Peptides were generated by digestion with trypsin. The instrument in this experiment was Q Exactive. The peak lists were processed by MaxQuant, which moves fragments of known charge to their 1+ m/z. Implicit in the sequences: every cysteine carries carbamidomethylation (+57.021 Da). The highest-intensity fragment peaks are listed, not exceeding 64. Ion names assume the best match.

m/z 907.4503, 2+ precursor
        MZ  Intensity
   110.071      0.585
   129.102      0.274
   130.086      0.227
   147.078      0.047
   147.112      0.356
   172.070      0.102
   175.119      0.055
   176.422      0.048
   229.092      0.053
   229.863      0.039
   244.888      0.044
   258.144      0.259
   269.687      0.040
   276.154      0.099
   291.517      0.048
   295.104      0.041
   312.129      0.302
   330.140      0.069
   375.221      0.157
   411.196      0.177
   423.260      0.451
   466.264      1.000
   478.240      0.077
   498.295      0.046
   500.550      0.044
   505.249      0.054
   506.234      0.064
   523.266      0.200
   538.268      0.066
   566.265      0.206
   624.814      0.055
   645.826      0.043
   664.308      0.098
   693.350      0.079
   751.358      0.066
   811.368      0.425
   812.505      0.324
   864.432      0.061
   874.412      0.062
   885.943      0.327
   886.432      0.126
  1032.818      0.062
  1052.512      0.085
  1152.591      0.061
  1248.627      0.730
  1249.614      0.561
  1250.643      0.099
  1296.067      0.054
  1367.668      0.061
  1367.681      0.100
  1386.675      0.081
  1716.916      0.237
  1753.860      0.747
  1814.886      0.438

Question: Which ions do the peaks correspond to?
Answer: {"147.112": "y1 +K", "276.154": "y2 +E", "375.221": "y3 +V", "664.308": "y6 +SSD", "1052.512": "y10", "1248.627": "y12 +PV", "624.814": "y12^2", "693.350": "y13^2 +H", "172.070": "b1 +[Carbamyl]-Q", "229.092": "b2 +G", "330.140": "b3 +T", "566.265": "b5 +VH", "129.102": "y1-18", "130.086": "y1-17", "258.144": "y2-18", "1367.681": "y13-18", "312.129": "b3-18", "411.196": "b4-18", "523.266": "b10-18^2", "538.268": "a5", "110.071": "immonium H"}

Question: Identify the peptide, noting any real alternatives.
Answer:
* [Carbamyl]-QGTVHPVTTVSSSDVEK, probability 0.90

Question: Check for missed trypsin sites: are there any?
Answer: Missed cleavages: none.

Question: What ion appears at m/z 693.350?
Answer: The peak at m/z 693.350 belongs to y13^2, i.e. the last 13 residues (HPVTTVSSSDVEK), charge 2+.

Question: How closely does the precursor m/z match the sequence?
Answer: The expected m/z is 907.4500, making the error +0.4 ppm.

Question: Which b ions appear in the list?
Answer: b1, b2, b3 and b5.